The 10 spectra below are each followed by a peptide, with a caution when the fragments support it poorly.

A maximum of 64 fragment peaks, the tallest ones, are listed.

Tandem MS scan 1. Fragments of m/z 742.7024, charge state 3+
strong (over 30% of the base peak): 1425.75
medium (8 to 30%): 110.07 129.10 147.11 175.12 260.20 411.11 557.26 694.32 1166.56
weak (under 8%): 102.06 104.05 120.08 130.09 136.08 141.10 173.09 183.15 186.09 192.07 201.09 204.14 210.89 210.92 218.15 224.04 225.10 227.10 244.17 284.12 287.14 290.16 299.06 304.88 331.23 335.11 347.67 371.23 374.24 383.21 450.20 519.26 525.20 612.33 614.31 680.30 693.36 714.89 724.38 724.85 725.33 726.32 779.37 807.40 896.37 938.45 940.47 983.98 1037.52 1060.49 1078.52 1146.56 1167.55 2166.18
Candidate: EALDNHVIGEPLMIHC[+71.0371]AHR (90%)
Fragment assignments:
ion	m/z
a1+	102.06
immonium M	104.05
immonium H	110.07
a2+	173.09
y1+	175.12
b2+	201.09
GEP internal	284.12
y5++	347.67
y3+	383.21
y4+	557.26
b6+	680.30
y5+	694.32
b7+	779.37
y6+	807.40
y7+	938.45
b10+	1078.52

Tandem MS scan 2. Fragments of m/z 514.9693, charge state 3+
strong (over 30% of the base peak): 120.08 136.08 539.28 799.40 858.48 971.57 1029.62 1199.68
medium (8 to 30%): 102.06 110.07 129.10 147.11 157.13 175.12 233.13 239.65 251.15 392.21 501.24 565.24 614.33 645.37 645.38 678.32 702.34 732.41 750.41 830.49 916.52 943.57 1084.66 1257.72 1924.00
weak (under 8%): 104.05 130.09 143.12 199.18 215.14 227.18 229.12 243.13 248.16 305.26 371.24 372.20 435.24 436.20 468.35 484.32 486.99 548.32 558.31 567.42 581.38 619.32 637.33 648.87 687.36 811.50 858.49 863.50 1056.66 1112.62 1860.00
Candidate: KLIIVEDSPLLM[Oxidation]R (90%)
Calculated monoisotopic mass: 1541.8851 Da | Cleavages seen: 7 of 12 | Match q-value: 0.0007
Fragment assignments:
ion	m/z
immonium E	102.06
immonium M	104.05
y1+	175.12
y3-CH4SO+	371.24
y3+	435.24
b4+	468.35
y4-CH4SO+	484.32
y4+	548.32
b5+	567.42
y5-CH4SO+	581.38
y5+	645.38
y6+	732.41
b7+	811.50

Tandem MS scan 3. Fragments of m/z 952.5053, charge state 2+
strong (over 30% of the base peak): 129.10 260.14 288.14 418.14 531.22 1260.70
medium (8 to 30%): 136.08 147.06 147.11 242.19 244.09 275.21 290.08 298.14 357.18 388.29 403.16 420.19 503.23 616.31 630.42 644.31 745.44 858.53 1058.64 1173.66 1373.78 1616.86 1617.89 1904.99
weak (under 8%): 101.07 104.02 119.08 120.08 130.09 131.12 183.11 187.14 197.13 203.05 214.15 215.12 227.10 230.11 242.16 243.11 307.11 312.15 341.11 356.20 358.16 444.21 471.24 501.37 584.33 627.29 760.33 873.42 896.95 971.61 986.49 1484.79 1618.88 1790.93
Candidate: IC[+71.0371]DQISDSILDEILKK (90%)
Fragment assignments:
ion	m/z
immonium Q	101.07
y1-H2O+	129.10
y1-NH3+	130.09
y1+	147.11
LK internal	242.19
DQ internal	244.09
a2+	260.14
y2+	275.21
b2+	288.14
C[+71.0371]D internal	290.08
DQI internal	357.18
LDE internal	358.16
y3+	388.29
b3+	403.16
C[+71.0371]DQ internal	418.14
DQIS internal	444.21
ILDE internal	471.24
y4+	501.37
a4+	503.23
b4+	531.22
a5+	616.31
b5-NH3+	627.29
y5+	630.42
b5+	644.31
y6+	745.44
y7+	858.53
y8+	971.61
y9+	1058.64
y11+	1260.70
y12+	1373.78
y14+	1616.86
y15+	1790.93

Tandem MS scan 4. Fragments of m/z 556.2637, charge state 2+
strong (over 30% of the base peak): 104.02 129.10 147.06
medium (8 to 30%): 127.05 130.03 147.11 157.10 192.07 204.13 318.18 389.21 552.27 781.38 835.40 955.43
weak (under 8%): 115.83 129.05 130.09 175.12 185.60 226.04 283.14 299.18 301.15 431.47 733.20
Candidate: GVC[+71.0371]GTAYANGK (90%)
Fragment assignments:
ion	m/z
a2+	129.10
y1-NH3+	130.09
y1+	147.11
b2+	157.10
y2+	204.13
y3-NH3+	301.15
y3+	318.18
y4+	389.21
y5+	552.27
y8+	781.38
y9+	955.43

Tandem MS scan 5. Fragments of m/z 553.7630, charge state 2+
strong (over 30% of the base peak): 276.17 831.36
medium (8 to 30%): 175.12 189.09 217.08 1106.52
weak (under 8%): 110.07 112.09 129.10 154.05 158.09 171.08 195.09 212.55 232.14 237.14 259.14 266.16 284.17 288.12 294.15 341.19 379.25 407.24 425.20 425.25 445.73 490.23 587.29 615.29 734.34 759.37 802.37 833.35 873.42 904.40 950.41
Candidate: SEAGSAGRDTR (90%)
Calculated monoisotopic mass: 1105.5112 Da | Cleavages seen: 3 of 10 | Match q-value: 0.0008
Fragment assignments:
ion	m/z
immonium R-NH3	112.09
y1-NH3+	158.09
y1+	175.12
a2+	189.09
b2+	217.08
y2-NH3+	259.14
y2+	276.17
y9++	445.73
y5-NH3+	587.29
b9+	831.36
y9-NH3+	873.42
precursor+	1106.52

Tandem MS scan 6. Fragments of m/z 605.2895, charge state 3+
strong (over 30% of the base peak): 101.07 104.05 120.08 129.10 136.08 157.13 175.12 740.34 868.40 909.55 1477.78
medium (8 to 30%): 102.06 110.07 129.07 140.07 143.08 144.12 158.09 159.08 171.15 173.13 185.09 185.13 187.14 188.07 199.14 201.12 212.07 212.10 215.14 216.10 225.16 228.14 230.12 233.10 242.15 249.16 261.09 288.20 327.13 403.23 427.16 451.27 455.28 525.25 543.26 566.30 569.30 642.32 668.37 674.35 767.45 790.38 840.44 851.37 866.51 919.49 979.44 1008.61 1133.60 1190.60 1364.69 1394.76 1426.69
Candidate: QTMTVVASQQC[+71.0371]DYLR (90%)
Fragment assignments:
ion	m/z
a1+	101.07
immonium M	104.05
immonium Y	136.08
y1-NH3+	158.09
y1+	175.12
b2-H2O+	212.10
b2+	230.12
y2+	288.20
y3+	451.27
b5-H2O+	543.26
y4+	566.30
b6-H2O+	642.32
y5+	740.34
y6-NH3+	851.37
y6+	868.40
y7-NH3+	979.44

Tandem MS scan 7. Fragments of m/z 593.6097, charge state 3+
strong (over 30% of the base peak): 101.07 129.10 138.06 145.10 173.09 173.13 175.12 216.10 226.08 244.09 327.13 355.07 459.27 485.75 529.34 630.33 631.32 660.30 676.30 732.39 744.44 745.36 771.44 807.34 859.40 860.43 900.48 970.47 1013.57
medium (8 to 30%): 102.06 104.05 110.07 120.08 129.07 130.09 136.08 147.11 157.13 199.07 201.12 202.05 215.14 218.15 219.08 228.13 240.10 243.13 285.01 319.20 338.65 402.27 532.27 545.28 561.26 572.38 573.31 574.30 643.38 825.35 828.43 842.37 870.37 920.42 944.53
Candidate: KGEM[Oxidation]VDMINNGNGEVR (70%); else KGEMVDM[Oxidation]INNGNGEVR (30%)
Fragment assignments (top candidate):
ion	m/z
immonium E	102.06
immonium M	104.05
y1+	175.12
b6++	338.65
y5+	574.30
y6+	631.32
b6+	676.30
y7+	745.36
b7+	807.34
y8+	859.40
b8+	920.42
b9-CH4SO+	970.47

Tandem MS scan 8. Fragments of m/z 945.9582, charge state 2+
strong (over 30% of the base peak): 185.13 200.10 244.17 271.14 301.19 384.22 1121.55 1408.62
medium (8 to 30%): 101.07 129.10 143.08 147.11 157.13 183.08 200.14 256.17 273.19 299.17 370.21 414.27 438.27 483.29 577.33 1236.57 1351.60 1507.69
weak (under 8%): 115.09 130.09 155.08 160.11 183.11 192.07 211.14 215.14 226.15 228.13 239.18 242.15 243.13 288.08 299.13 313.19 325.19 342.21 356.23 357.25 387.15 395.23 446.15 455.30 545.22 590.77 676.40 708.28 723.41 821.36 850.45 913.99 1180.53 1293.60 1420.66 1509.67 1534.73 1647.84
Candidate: IAAQVGDDPC[+71.0371]C[+71.0371]VYIGPK (90%)
Fragment assignments:
ion	m/z
immonium Q	101.07
AA-CO internal	115.09
y1-H2O+	129.10
y1-NH3+	130.09
AA internal	143.08
y1+	147.11
GP internal	155.08
a2+	157.13
b2+	185.13
AQ internal	200.10
QV-CO internal	200.14
y2-H2O+	226.15
QV internal	228.13
y2+	244.17
b3+	256.17
AAQ internal	271.14
GDD internal	288.08
AQV internal	299.17
y3+	301.19
a4+	356.23
AAQV internal	370.21
b4+	384.22
VGDD internal	387.15
y4+	414.27
PC[+71.0371]C[+71.0371] internal	446.15
a5+	455.30
b5+	483.29
PC[+71.0371]C[+71.0371]V internal	545.22
y5+	577.33
y6+	676.40
PC[+71.0371]C[+71.0371]VY internal	708.28
PC[+71.0371]C[+71.0371]VYI internal	821.36
y7+	850.45
y9+	1121.55
y10+	1236.57
y11+	1351.60
y12+	1408.62
y13+	1507.69

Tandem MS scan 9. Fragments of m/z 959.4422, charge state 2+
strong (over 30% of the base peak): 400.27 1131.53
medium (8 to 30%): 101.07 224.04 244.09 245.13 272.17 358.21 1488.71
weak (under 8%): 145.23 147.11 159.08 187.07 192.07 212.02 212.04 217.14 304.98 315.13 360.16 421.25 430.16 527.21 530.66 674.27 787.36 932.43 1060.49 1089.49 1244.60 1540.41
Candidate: DAQDPFIAQC[+71.0371]ENDPRK (90%)
Fragment assignments:
ion	m/z
immonium Q	101.07
y1+	147.11
a2+	159.08
b2+	187.07
PF-CO internal	217.14
QD internal	244.09
PF internal	245.13
b3+	315.13
PFI internal	358.21
DPF internal	360.16
y3+	400.27
b4+	430.16
b5+	527.21
b6+	674.27
b7+	787.36
y7+	932.43
y8+	1060.49
y9+	1131.53
y10+	1244.60
y12+	1488.71

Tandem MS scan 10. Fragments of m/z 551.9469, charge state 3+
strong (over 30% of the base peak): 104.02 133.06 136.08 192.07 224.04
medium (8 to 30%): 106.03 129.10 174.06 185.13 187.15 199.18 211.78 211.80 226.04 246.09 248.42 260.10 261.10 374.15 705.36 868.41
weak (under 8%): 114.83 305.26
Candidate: NMQSIVLYGSQAQSK (90%)
Calculated monoisotopic mass: 1652.8192 Da | Cleavages seen: 4 of 14 | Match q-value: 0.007
Fragment assignments:
ion	m/z
y1-H2O+	129.10
immonium Y	136.08
b2+	246.09
b3+	374.15
y7+	705.36
y8+	868.41

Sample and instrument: Sample organism: Bacillus subtilis subsp. subtilis str. 168. The peptides result from digestion with trypsin. The experiment used Q Exactive as its mass spectrometer.